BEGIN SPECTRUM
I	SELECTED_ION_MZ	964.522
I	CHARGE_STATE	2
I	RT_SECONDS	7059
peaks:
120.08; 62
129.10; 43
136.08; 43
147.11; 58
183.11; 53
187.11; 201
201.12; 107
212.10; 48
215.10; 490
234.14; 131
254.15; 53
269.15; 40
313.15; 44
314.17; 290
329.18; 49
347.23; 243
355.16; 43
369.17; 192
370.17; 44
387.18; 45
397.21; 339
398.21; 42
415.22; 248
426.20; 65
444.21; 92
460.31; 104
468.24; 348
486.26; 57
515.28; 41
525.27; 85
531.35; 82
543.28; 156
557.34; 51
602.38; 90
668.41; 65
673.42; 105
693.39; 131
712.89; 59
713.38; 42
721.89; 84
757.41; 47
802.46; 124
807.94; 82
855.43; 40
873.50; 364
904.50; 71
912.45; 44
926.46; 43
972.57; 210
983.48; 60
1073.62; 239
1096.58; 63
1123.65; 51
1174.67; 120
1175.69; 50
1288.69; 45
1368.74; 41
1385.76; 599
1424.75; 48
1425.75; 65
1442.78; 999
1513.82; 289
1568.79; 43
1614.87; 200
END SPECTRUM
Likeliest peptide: DVVTAGPNTTVAEAAAILSK (confident)
Formula: C83H142N22O30
Calculated mass: 1927.0262 Da
Explained intensity: 84%
Protein's organism: Rhizobium johnstonii
Observed mass: 1927.029 Da
Fragment assignments: 129.10 y1-H2O | 147.11 y1 | 183.11 VT-H2O internal | 187.11 a2 | 201.12 VT internal | 212.10 PN internal | 215.10 b2 | 234.14 y2 | 313.15 PNT internal | 314.17 b3 | 329.18 VTAG internal | 347.23 y3 | 370.17 GPNT internal | 397.21 b4-H2O | 415.22 b4 | 460.31 y4 | 468.24 b5-H2O | 486.26 b5 | 515.28 a6 | 525.27 b6-H2O | 531.35 y5 | 543.28 b6 | 602.38 y6 | 673.42 y7 | 693.39 y14++ | 712.89 y15-H2O++ | 713.38 y15-NH3++ | 721.89 y15++ | 757.41 y16++ | 802.46 y8 | 807.94 y17++ | 873.50 y9 | 972.57 y10 | 1073.62 y11 | 1174.67 y12 | 1368.74 y14-NH3 | 1385.76 y14 | 1425.75 y15-NH3 | 1442.78 y15 | 1513.82 y16 | 1614.87 y17

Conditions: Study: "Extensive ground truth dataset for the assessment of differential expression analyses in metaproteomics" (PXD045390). The sample was digested using trypsin. Tandem mass spectra were obtained on Orbitrap Exploris 480 by means of HCD fragmentation.